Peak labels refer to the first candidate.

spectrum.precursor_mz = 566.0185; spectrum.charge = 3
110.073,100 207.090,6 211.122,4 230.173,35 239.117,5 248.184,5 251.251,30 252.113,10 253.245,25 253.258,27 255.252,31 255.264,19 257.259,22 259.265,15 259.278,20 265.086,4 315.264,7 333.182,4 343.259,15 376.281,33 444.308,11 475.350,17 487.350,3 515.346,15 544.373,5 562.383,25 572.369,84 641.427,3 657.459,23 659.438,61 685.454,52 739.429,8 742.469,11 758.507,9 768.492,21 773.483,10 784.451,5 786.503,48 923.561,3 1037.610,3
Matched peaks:
376.281  y1
475.350  y2
562.383  y3
659.438  y4
773.483  y5
343.259  b1
444.308  b2
515.346  b3
572.369  b4
685.454  b5
786.503  b6
923.561  b7
1037.610  b8
544.373  y3-H2O
641.427  y4-H2O
768.492  b6-H2O
315.264  a1
487.350  a3
657.459  a5
758.507  a6
211.122  int(TH-CO)
239.117  int(TH)
252.113  int(HN)
110.073  imm. H
230.173  tag ion
Leading candidate: [TMT6plex]-LTAGITHNPSVK[TMT6plex]
Certainty: 90%
Alternative assignments: none found
PTMs: a TMT 6/10/11-plex tag on the N-terminus and a TMT 6/10/11-plex tag on K12; Calculated mass: 1695.0085 Da; Precursor error: +14.8 ppm; Matched intensity: 72%; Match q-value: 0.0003; Protein match: Vitellinogen open beta-sheet domain-containing protein (MGAL_10B011716, A0A8B6HL13); Position in protein: 1337-1348; Taxon: Mytilus galloprovincialis

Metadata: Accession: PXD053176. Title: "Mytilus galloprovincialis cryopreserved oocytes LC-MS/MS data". Species: Mytilus galloprovincialis. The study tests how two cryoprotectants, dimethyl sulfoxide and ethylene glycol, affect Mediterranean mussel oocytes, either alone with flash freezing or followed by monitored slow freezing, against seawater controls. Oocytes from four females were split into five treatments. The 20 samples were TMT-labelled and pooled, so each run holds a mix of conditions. Experimental condition: material: oocytes; multiplexed conditions: seawater control, DMSO 1.5 M, ethylene glycol 1.5 M, each cryoprotectant with flash freezing or monitored slow freezing; fraction: 8. The peptides result from digestion with trypsin. The peptides were measured on LTQ Orbitrap Elite.